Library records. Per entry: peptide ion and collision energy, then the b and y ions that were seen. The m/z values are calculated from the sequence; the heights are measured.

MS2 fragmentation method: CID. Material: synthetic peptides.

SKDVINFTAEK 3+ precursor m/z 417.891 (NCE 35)
```
147.113; 0.162 y1
166.084; 0.012 b3++
174.100; 0.011 y3++
216.134; 0.089 b2
224.624; 0.079 y4++
272.160; 0.478 b5++
276.155; 0.102 y2
298.158; 0.298 y5++
329.182; 0.634 b6++
331.161; 0.071 b3
347.193; 0.662 y3
355.179; 0.978 y6++
402.716; 0.467 b7++
411.721; 0.703 y7++
430.230; 0.908 b4
448.240; 0.810 y4
453.240; 0.191 b8++
461.256; 0.143 y8++
543.314; 0.806 b5
553.280; 0.252 b10++
582.817; 0.029 y10++
595.309; 0.807 y5
657.357; 0.183 b6
709.352; 1.000 y6
804.425; 0.051 b7
822.436; 0.015 y7
905.473; 0.002 b8
976.510; 0.002 b9
1036.531; 0.002 y9
```

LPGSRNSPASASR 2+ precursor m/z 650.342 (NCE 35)
```
211.144; 0.043 b2
262.151; 0.102 y2
313.174; 0.036 b6++
333.188; 0.061 y3
338.175; 0.028 y7++
356.690; 0.124 b7++
395.196; 0.010 y8++
405.217; 0.068 b8++
420.220; 0.131 y4
440.735; 0.067 b9++
473.247; 0.061 y9++
484.251; 0.051 b10++
491.257; 0.182 y5
511.299; 0.343 b5
516.763; 0.372 y10++
519.770; 0.031 b11++
545.273; 0.912 y11++
563.286; 0.181 b12++
588.310; 1.000 y6
593.800; 0.307 y12++
625.342; 0.328 b6
675.342; 0.539 y7
712.374; 0.298 b7
789.385; 0.876 y8
809.426; 0.045 b8
880.464; 0.285 b9
967.496; 0.183 b10
1032.518; 0.017 y10
1038.533; 0.336 b11
1089.540; 0.093 y11
1125.565; 0.496 b12
1186.592; 0.016 y12
```

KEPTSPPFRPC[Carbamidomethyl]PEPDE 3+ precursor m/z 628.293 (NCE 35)
```
258.145; 0.001 b2
263.087; 0.011 y2
360.140; 0.256 y3
369.195; 0.001 b7++
442.729; 0.003 b8++
456.245; 0.003 b4
489.183; 0.006 y4
500.214; 0.007 y8++
520.780; 0.084 b9++
543.277; 0.006 b5
586.235; 0.043 y5
640.330; 0.004 b6
649.322; 0.066 b11++
670.801; 0.007 y11++
697.848; 0.009 b12++
714.317; 0.004 y12++
746.266; 0.001 y6
762.369; 1.000 b13++
810.896; 0.019 b14++
813.367; 0.004 y14++
843.319; 0.025 y7
868.409; 0.250 b15++
884.451; 0.007 b8
999.420; 0.001 y8
1040.552; 0.001 b9
1146.488; 0.001 y9
1243.541; 0.001 y10
```

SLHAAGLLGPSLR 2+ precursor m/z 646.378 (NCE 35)
```
201.123; 0.004 b2
269.143; 0.003 b6++
288.203; 0.012 y2
338.182; 0.158 b3
375.235; 0.010 y3
378.242; 0.001 y7++
382.227; 0.012 b8++
409.219; 0.144 b4
459.264; 0.016 b10++
472.288; 0.237 y4
477.790; 0.015 y10++
480.257; 0.223 b5
529.309; 0.633 y5
537.278; 0.109 b6
546.320; 1.000 y11++
559.322; 0.016 b12++
642.393; 0.116 y6
650.362; 0.031 b7
755.477; 0.061 y7
763.446; 0.510 b8
812.499; 0.453 y8
820.468; 0.220 b9
883.536; 0.345 y9
917.520; 0.018 b10
954.573; 0.321 y10
1004.552; 0.008 b11
1091.632; 0.013 y11
1117.636; 0.035 b12
```

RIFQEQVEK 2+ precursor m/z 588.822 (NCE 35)
```
252.145; 0.001 y4++
270.192; 0.062 b2
273.163; 0.024 b4++
276.155; 0.237 y2
316.666; 0.001 y5++
337.685; 0.129 b5++
375.224; 0.161 y3
401.714; 0.078 b6++
417.261; 0.172 b3
451.248; 0.082 b7++
454.230; 0.002 y7++
503.282; 0.199 y4
515.769; 0.025 b8++
545.319; 0.349 b4
632.325; 0.071 y5
674.362; 0.577 b5
760.384; 0.031 y6
802.421; 0.747 b6
901.489; 1.000 b7
907.452; 0.067 y7
1020.536; 0.064 y8
1030.532; 0.911 b8
```

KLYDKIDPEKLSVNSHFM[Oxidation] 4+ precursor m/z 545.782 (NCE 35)
```
166.053; 0.019 y1
203.128; 0.001 b3++
216.795; 0.003 b5+++
242.186; 0.013 b2
254.490; 0.001 b6+++
313.122; 0.086 y2
325.183; 0.002 b8+++
326.131; 0.008 y5++
360.183; 0.006 y9+++
368.197; 0.005 b9+++
375.666; 0.006 y6++
381.231; 0.030 b6++
403.197; 0.005 y10+++
405.250; 0.012 b3
419.182; 0.007 y7++
435.548; 0.232 y11+++
438.745; 0.502 b7++
448.590; 0.015 b11+++
450.181; 0.030 y3
473.891; 0.023 y12+++
475.724; 0.021 y8++
477.601; 0.012 b12+++
487.271; 0.001 b8++
510.624; 0.017 b13+++
511.585; 0.014 y13+++
520.277; 0.058 b4
537.213; 0.243 y4
539.771; 0.007 y9++
548.638; 0.004 b14+++
551.793; 0.021 b9++
554.284; 0.046 y14+++
577.649; 0.002 b15+++
592.626; 0.038 y15+++
604.292; 0.017 y10++
615.840; 0.036 b10++
623.335; 0.144 b16+++
648.372; 0.081 b5
651.255; 0.110 y5
652.819; 1.000 y11++
672.358; 0.196 b17+++
672.382; 0.196 b11++
684.675; 0.808 y17+++
710.332; 0.168 y12++
715.898; 0.007 b12++
750.324; 0.064 y6
761.456; 0.013 b6
765.432; 0.008 b13++
766.874; 0.055 y13++
822.454; 0.005 b14++
830.922; 0.009 y14++
837.356; 0.094 y7
865.970; 0.017 b15++
876.483; 0.058 b7
888.435; 0.023 y15++
934.499; 0.011 b16++
950.440; 0.041 y8
973.535; 0.001 b8
1026.509; 0.001 y17++
1078.535; 0.007 y9
1102.578; 0.007 b9
1207.578; 0.001 y10
1230.673; 0.001 b10
1304.630; 0.001 y11
```

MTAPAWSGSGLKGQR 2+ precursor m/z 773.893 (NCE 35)
```
233.095; 0.006 b2
303.178; 0.018 y2
304.133; 0.015 b3
360.199; 0.077 y3
373.219; 0.035 y7++
401.185; 0.028 b4
445.246; 0.038 y9++
472.222; 0.034 b5
488.294; 0.068 y4
538.286; 0.083 y10++
573.804; 0.030 y11++
594.298; 0.019 b12++
601.378; 0.053 y5
622.331; 1.000 y12++
622.808; 1.000 b13++
657.849; 0.451 y13++
658.302; 0.451 b6
658.399; 0.451 y6
708.373; 0.106 y14++
745.334; 0.349 b7
745.432; 0.349 y7
802.355; 0.153 b8
802.453; 0.153 y8
889.387; 0.315 b9
889.485; 0.315 y9
946.409; 0.012 b10
1059.493; 0.029 b11
1075.564; 0.158 y10
1146.601; 0.039 y11
1187.588; 0.031 b12
1243.654; 0.115 y12
1244.609; 0.045 b13
1314.691; 0.020 y13
1372.668; 0.033 b14
1415.739; 0.004 y14
```